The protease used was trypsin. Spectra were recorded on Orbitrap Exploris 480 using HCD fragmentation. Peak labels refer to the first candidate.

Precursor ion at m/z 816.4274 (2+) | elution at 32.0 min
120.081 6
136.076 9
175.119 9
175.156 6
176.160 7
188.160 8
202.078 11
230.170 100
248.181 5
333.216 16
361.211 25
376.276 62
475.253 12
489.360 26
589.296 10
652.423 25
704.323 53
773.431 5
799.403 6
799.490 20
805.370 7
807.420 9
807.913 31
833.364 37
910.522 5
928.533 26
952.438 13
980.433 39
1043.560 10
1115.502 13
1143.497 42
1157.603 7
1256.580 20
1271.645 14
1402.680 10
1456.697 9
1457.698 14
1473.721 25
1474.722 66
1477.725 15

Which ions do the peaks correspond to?
y1 at 376.276, y2 at 489.360, y3 at 652.423, y4 at 799.490, y5 at 928.533, y6 at 1043.560, y7 at 1157.603, y8 at 1271.645, b1 at 361.211, b2 at 475.253, b3 at 589.296, b4 at 704.323, b5 at 833.364, b6 at 980.433, b7 at 1143.497, b8 at 1256.580, y5-H2O at 910.522, a1 at 333.216, a5 at 805.370, a6 at 952.438, a7 at 1115.502, precursor-H2O++ at 807.420, precursor-NH3++ at 807.913, imm(F) at 120.081, imm(Y) at 136.076, whole tag at 230.170

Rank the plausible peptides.
(tmt)-MNNDEFYIK(tmt)
Assignment confidence: 99%

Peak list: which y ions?
y1, y2, y3, y4, y5, y6, y7 and y8.

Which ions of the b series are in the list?
b1, b2, b3, b4, b5, b6, b7 and b8.

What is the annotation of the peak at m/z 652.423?
m/z 652.423 is identified as y3, representing the last 3 residues (YIK), charge 1+.